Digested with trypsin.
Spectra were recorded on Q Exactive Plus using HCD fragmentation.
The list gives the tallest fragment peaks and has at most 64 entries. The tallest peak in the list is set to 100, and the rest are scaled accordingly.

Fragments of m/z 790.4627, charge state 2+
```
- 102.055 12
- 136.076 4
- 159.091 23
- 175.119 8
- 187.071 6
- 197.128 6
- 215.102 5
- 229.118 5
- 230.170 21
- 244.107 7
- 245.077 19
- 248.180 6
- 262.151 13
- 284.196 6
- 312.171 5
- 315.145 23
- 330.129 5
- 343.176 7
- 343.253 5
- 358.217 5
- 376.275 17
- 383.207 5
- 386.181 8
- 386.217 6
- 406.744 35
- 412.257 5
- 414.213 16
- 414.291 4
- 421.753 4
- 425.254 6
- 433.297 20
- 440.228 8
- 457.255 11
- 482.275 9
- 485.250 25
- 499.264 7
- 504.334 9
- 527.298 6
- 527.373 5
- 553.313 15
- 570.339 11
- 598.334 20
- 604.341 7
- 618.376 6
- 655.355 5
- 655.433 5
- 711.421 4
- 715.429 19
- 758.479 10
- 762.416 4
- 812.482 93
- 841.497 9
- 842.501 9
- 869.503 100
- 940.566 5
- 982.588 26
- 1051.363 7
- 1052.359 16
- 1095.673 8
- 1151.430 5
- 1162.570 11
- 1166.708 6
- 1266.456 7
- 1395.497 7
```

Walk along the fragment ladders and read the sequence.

Precursor m/z 790.4627, charge 2+, neutral mass 1578.911 Da.

The y-ion series, read from the C-terminus, with a start of 19.018 (water plus a proton):
y1 376.275: +357.257 = K(+229.16)
y2 433.297: +57.022 = G
y3 504.334: +71.037 = A
y4 618.376: +114.042 = N
y5 715.429: +97.053 = P
y6 812.482: +97.053 = P
y7 869.503: +57.021 = G
y8 982.588: +113.085 = L/I
y9 1095.673: +113.085 = L/I
y10 1166.708: +71.035 = A
The gap from the last y ion to the whole peptide (MH+) is 413.21, which corresponds to a gap of unknown composition

Beginning at a proton (1.007), read the b ions from the N-terminus:
b ion 315.145: +314.138 = possibly Q + W (order not shown)
b ion 414.213: +99.068 = V
b ion 485.250: +71.037 = A
b ion 598.334: +113.084 = L/I
b ion 711.421: +113.087 = L/I

The steps fix <314.138>VALLGPPNAGK[TMT6plex], where a mass stands for residues that they leave open. L stands for leucine or isoleucine, which have the same mass.

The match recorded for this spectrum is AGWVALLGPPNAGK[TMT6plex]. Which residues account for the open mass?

The gap of 314.138 is AGW, calculated 314.138.
Calculated mass 1578.909 Da; observed 1578.911 Da.

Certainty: 0.99
Assigned peaks:
159.091  Imm-W
230.170  tag ion
244.107  int. GW
284.196  int. VAL
315.145  b3
343.176  int. GWV
376.275  y1
386.217  a4
414.213  b4
433.297  y2
457.255  a5
485.250  b5
504.334  y3
570.339  a6
598.334  b6
618.376  y4
711.421  b7
715.429  y5
812.482  y6
869.503  y7
982.588  y8
1095.673  y9
1166.708  y10